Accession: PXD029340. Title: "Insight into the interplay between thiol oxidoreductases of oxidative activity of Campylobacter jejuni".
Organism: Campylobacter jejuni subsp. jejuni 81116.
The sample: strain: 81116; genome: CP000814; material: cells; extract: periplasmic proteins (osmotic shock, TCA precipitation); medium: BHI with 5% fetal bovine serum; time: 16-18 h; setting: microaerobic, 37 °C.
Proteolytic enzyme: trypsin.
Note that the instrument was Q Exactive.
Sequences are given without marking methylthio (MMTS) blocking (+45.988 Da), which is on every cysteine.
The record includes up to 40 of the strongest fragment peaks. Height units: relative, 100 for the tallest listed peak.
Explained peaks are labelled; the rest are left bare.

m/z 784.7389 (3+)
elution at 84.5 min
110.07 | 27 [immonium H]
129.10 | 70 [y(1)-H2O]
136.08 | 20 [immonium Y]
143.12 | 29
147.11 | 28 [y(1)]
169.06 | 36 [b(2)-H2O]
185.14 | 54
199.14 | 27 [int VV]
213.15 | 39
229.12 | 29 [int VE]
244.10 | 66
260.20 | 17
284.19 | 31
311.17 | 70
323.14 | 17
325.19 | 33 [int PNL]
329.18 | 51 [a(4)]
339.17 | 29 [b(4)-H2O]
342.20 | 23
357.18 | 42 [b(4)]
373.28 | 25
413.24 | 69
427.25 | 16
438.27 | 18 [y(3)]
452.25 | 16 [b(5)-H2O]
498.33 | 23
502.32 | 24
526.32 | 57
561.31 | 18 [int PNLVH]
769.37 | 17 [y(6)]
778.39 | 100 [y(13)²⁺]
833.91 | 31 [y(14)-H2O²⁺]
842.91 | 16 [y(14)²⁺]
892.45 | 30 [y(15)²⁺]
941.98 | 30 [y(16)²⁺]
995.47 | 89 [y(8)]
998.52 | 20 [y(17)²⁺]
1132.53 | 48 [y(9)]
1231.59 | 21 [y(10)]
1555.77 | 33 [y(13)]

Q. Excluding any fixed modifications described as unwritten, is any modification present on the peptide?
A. No, nothing to report.

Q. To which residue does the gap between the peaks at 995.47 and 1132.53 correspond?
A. Spacing 137.06 -> histidine (H), residue mass 137.06.

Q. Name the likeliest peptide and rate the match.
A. EGGIIVVEPNLVHPESEDYKK
Reliability: high, 99%

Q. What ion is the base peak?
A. At m/z 778.39 the ion is y(13)²⁺, which denotes the last 13 residues (PNLVHPESEDYKK), charge 2+.

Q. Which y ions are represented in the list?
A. y1, y3, y6, y8, y9, y10, y13, y14, y15, y16 and y17.

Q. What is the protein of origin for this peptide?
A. 2-oxoglutarate:acceptor oxidoreductase (oorC, A0A5T1QVN3), residues 89 to 109; it is shared, with other genes numbering 1.

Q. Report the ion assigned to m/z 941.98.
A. You are looking at y(16)²⁺ at m/z 941.98, which corresponds to the last 16 residues (VVEPNLVHPESEDYKK), charge 2+.